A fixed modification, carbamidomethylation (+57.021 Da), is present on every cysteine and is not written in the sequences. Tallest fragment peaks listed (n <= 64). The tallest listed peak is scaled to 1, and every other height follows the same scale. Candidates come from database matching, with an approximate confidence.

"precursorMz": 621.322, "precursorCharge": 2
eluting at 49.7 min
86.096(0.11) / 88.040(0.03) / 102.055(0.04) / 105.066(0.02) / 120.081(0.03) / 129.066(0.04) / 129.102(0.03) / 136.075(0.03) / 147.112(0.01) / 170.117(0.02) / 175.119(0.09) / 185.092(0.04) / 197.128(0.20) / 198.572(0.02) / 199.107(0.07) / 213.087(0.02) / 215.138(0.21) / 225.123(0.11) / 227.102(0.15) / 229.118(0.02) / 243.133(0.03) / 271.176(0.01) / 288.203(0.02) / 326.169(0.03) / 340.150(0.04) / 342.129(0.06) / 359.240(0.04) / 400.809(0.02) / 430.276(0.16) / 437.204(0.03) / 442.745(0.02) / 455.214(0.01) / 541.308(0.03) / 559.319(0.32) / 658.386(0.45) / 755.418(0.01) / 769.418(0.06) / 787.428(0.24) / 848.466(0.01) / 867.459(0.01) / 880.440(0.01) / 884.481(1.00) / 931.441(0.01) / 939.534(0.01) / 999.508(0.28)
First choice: EIDPEVEAALR
Match probability: 99%
Calculated monoisotopic mass: 1240.6299 Da | Explained intensity: 89% | Bond coverage: 9 of 10 | Protein match: Complexin, putative (A0A3Q0KFR3) | Protein positions: 37-47 | Species: Schistosoma mansoni | Stretches of unproven order: E1-I2
Peaks accounted for:
175.119,y1 +R
288.203,y2 +L
359.240,y3 +A
430.276,y4 +A
559.319,y5 +E
658.386,y6 +V
787.428,y7 +E
884.481,y8 +P
442.745,y8^2+
999.508,y9 +D
243.133,b2 +EI
455.214,b4 +DP
271.176,y2-NH3
541.308,y5-H2O
769.418,y7-H2O
867.459,y8-NH3
225.123,b2-H2O
340.150,b3-H2O
437.204,b4-H2O
102.055,a1
215.138,a2
185.092,internal DP-CO
199.107,internal PE-CO
213.087,internal DP
227.102,internal PE
229.118,internal ID
326.169,internal IDP
342.129,internal DPE
86.096,immonium L/I
88.040,immonium D

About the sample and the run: The sample under study is from Schistosoma mansoni. Recorded for this sample: material: esophageal fragment of adult worm; time: adult, 45 days after mouse infection. The proteins had been digested by trypsin. Run on Q Exactive HF.